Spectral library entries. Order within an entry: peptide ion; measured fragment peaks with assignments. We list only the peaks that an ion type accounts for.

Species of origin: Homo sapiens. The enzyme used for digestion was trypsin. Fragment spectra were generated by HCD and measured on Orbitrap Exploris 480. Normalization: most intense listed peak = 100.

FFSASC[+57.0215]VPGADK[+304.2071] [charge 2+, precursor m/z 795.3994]
120.081 29 imm F
155.082 5 int. PG
159.076 3 int. SA
226.118 3 int. PGA
235.107 3 int. FS
248.070 5 int. SC[+57.0215]
267.149 14 a2
295.143 7 b2
305.214 16 cleaved tag
341.145 2 int. PGAD
347.138 2 int. SC[+57.0215]V
364.165 9 b3-H2O
382.175 6 b3
435.202 4 b4-H2O
451.319 25 y1
566.345 10 y2
637.384 4 y3
694.405 12 y4
773.448 2 y5-H2O
791.457 100 y5
890.527 7 y6
1050.554 3 y7
1137.587 4 y8
Match confidence: 99%

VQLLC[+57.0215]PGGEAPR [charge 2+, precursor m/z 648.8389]
112.087 1 imm R-NH3
175.119 6 y1
199.180 4 int. LL-CO
200.139 7 a2
211.107 19 b2-NH3
214.155 4 int. QL-CO
227.175 4 int. LL
228.134 87 b2
242.150 5 int. QL
255.145 7 y2-NH3
272.171 7 y2
274.121 3 int. LC[+57.0215]
324.191 3 b3-NH3
326.181 2 y3-NH3
341.145 4 int. PGGE
341.218 31 b3
342.176 4 y7++
343.208 11 y3
355.233 4 int. QLL
387.205 3 int. LLC[+57.0215]
412.182 6 int. PGGEA
422.191 4 y8++
426.307 1 a4
454.301 2 b4
529.272 3 y5
586.293 9 y6
590.300 3 y11-H2O++
665.335 2 y7-H2O
666.320 6 y7-NH3
683.346 100 y7
825.365 4 y8-H2O
826.349 5 y8-NH3
843.375 69 y8
956.460 50 y9
1069.544 59 y10
1180.576 4 y11-NH3
Match confidence: 99%